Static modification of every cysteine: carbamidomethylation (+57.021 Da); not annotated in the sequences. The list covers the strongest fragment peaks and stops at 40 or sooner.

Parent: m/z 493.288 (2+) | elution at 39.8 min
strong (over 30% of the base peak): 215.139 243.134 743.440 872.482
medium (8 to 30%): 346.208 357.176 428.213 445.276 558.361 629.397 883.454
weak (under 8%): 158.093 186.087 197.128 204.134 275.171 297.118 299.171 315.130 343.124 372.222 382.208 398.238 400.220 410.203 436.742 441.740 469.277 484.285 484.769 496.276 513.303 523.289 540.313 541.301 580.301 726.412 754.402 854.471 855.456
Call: LENAIVAAGK [high, 99%]
Modified residues: none | Molecular formula: C43H76N12O14 | Explained intensity: 94% | Protein match: Pre-mRNA-splicing factor cwf7 (cwf7, Q9USV3) | Protein positions: 59-68 | Precursor neutral mass: 984.561 Da | Order taken from the database: G9-K10
Assigned peaks:
internal NA-CO 158.093
internal NA 186.087
y2+ 204.134
a2+ 215.139
b2+ 243.134
y3+ 275.171
internal ENA-H2O 297.118
internal NAI 299.171
internal ENA 315.130
y4+ 346.208
b3+ 357.176
y8++ 372.222
internal NAIV 398.238
a4+ 400.220
b4-H2O+ 410.203
b4+ 428.213
y9++ 436.742
y5+ 445.276
p-H2O++ 484.285
p-NH3++ 484.769
a5+ 513.303
b5-H2O+ 523.289
b5+ 541.301
y6+ 558.361
y7+ 629.397
y8-NH3+ 726.412
y8+ 743.440
y9-H2O+ 854.471
y9-NH3+ 855.456
y9+ 872.482

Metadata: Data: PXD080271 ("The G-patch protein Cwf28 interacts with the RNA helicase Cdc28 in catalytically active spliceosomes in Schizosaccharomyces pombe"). organism=Schizosaccharomyces pombe. Tandem affinity purification of Cwf28-TAP complexes; DTT reduction, iodoacetamide alkylation, overnight trypsin digestion, C18 microtip cleanup; nanoLC C18 60-min gradient on Orbitrap Elite, DDA Top15 HCD; technical duplicates; MaxQuant iBAQ. Proteins were cut into peptides with trypsin. The instrument was LTQ Orbitrap Elite, and the fragmentation method was HCD.